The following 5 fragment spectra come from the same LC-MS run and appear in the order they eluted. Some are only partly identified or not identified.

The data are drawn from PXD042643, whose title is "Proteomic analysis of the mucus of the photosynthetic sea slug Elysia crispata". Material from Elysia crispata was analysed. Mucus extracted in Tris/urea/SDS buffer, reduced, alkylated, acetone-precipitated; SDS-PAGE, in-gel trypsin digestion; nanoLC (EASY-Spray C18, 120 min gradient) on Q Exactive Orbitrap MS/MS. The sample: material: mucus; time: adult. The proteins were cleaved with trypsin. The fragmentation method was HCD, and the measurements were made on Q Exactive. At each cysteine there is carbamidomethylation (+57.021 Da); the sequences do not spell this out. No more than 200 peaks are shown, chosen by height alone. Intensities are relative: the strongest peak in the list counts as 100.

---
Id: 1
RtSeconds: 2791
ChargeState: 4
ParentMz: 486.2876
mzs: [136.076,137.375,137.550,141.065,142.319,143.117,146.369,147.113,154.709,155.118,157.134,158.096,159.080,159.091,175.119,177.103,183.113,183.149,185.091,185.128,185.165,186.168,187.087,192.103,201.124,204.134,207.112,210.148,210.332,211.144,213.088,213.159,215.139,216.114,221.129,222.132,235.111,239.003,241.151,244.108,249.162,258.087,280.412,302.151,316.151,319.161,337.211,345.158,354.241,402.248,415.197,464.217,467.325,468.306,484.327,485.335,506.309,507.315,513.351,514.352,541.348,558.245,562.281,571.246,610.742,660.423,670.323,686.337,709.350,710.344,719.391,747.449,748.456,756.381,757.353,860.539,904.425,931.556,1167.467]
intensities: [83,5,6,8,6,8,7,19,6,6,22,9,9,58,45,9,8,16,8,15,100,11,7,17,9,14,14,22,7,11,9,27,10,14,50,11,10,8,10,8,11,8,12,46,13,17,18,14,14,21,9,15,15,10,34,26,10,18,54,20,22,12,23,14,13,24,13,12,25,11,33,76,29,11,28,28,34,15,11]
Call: VIKPCNSVIAISFPIKR
ID confidence: 90%
Other possibilities: n/a
PTMs: only the fixed ones
Bond coverage: 6 of 16
Identified fragments: 175.12 is y1, 185.17 is a2, 186.17 is a2 M+1, 211.14 is b4-NH3(2+), 213.16 is b2, 513.35 is y4, 514.35 is y4 M+1, 660.42 is y5, 747.45 is y6, 748.46 is y6 M+1, 860.54 is y7

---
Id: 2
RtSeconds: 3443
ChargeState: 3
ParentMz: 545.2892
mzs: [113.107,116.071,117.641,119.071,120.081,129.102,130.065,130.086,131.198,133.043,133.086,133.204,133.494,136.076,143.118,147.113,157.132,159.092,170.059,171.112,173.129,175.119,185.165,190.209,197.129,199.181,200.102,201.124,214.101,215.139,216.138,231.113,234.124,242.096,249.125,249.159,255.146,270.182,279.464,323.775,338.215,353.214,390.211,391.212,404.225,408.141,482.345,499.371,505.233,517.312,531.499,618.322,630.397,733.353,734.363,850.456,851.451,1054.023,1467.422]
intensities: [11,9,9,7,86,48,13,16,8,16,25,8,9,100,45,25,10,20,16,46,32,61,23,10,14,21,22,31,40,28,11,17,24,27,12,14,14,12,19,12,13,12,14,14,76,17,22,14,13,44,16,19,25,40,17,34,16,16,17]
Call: AVVAQFDASDLITQR
ID confidence: 90%
Other possibilities: n/a
PTMs: none
Bond coverage: 6 of 14
Identified fragments: 120.08 is imm. F, 143.12 is a2, 171.11 is b2, 175.12 is y1, 270.18 is b3, 404.23 is y3, 517.31 is y4, 630.40 is y5

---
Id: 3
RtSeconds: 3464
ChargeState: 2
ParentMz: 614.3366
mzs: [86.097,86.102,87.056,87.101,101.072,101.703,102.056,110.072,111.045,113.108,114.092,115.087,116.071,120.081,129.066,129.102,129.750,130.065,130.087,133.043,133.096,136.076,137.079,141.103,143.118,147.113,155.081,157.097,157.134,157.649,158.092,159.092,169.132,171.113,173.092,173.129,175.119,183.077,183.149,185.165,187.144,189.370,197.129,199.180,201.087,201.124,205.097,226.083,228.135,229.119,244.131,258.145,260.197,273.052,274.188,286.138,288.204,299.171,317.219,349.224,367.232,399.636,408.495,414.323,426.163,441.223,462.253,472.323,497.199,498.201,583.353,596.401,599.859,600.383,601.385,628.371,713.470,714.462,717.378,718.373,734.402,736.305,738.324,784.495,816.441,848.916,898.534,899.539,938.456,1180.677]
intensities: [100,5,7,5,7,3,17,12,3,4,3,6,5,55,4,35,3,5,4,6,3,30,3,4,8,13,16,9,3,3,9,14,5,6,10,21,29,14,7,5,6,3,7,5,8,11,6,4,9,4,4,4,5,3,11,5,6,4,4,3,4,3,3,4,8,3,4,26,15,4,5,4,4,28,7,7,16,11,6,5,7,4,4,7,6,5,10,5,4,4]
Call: EAENALQALLR
ID confidence: 99%
Other possibilities: n/a
PTMs: none
Bond coverage: 8 of 10
Identified fragments: 86.10 is imm. L/I, 87.06 is imm. N, 87.10 is imm. L/I M+1, 101.07 is imm. Q, 102.06 is a1, 158.09 is y1-NH3, 173.09 is a2, 175.12 is y1, 183.08 is b2-H2O, 201.09 is b2, 288.20 is y2, 299.17 is internal NAL, 426.16 is b4-H2O, 472.32 is y4, 497.20 is b5-H2O, 498.20 is b5-H2O M+1, 583.35 is y5-NH3, 600.38 is y5, 601.39 is y5 M+1, 713.47 is y6, 784.50 is y7, 898.53 is y8, 899.54 is y8 M+1

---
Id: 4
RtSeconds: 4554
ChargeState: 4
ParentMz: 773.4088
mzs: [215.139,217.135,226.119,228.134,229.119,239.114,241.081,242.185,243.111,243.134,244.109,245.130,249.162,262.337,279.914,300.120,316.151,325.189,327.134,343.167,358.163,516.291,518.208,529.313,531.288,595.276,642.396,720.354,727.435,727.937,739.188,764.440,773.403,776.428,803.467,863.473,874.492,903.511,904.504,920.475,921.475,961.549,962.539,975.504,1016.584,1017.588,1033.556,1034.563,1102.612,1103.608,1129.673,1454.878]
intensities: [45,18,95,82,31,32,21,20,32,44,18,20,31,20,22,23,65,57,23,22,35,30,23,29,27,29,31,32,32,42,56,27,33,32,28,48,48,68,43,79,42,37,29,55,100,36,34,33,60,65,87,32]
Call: TVSKDELFLLEDSCPQVILTSLANNRK
ID confidence: 90%
Other possibilities: n/a
PTMs: only the fixed ones
Bond coverage: 7 of 26
Identified fragments: 325.19 is internal PQV, 358.16 is internal DEL, 531.29 is b5, 727.44 is y13(2+), 727.94 is y13(2+) M+1, 903.51 is y8, 920.48 is b8, 921.48 is b8 M+1, 1016.58 is y9, 1017.59 is y9 M+1, 1033.56 is b9, 1034.56 is b9 M+1, 1129.67 is y10

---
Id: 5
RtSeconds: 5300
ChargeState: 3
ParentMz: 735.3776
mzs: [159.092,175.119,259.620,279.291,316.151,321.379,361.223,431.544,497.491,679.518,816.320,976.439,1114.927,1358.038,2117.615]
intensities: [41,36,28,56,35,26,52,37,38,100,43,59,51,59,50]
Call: SDLIQLFNLLAQDEQDSVR
ID confidence: 60%
Other possibilities: n/a
Identified fragments: 175.12 is y1, 316.15 is b3, 361.22 is y3, 976.44 is y8